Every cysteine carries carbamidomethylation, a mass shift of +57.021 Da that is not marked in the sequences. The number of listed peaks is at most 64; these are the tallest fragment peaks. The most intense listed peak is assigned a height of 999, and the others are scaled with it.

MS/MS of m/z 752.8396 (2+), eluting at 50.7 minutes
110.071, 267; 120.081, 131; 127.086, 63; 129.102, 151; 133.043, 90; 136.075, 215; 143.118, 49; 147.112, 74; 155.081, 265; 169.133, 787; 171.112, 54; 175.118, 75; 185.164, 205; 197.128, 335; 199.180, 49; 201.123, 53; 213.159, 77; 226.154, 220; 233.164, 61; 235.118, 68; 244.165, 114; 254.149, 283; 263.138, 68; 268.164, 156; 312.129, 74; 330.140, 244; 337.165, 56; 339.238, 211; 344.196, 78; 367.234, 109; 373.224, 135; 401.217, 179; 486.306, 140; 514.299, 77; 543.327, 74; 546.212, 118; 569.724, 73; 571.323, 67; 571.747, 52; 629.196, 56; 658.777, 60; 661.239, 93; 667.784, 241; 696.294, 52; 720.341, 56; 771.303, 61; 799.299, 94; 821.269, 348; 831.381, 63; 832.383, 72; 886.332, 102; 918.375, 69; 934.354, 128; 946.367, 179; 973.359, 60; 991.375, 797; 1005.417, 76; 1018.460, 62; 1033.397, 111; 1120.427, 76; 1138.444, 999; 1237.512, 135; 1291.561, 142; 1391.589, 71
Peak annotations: y3 +HSS 330.140 | y5 +SE 546.212 | y6 +D 661.239 | y7 +C 821.269 | y8 +I 934.354 | y9 +G 991.375 | y10 +F 1138.444 | y10++ 569.724 | y11 +V 1237.512 | y12++ +P 667.784 | y13 +G 1391.589 | y13++ 696.294 | b2 +IG 171.112 | b3 +P 268.164 | b4 +V 367.234 | b5 +F 514.299 | b6 +G 571.323 | y3-H2O 312.129 | y9-H2O 973.359 | y10-H2O 1120.427 | y12-H2O++ 658.777 | a2 143.118 | a4 339.238 | a5 486.306 | a6 543.327 | internal GP-CO 127.086 | internal GP 155.081 | internal PV-CO 169.133 | internal PV 197.128 | internal GPV 254.149 | internal PVF 344.196 | internal GPVF 401.217 | H immonium 110.071 | F immonium 120.081 | C(cam) immonium 133.043
Peptide matches:
#1 IGPVFGICDSEHSS: confident
Modified residues: only the fixed ones; Chemical formula: C64H97N17O23S; Theoretical neutral mass: 1503.6664 Da; Precursor mass error: -1.2 ppm; Matched intensity: 71%; Residues whose order the peaks leave open: S10-E11, H12-S14

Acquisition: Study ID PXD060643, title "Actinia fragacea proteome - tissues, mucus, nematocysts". Taxonomy: Actinia fragacea. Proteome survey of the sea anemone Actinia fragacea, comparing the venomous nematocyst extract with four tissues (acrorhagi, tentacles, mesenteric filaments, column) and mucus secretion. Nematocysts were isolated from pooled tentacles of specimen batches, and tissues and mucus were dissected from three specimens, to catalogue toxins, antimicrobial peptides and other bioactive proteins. The sample: material: nematocysts; extract: SDT buffer protein extract, trypsin digest. Proteins were cut into peptides with trypsin. Tandem mass spectra were obtained on Q Exactive HF.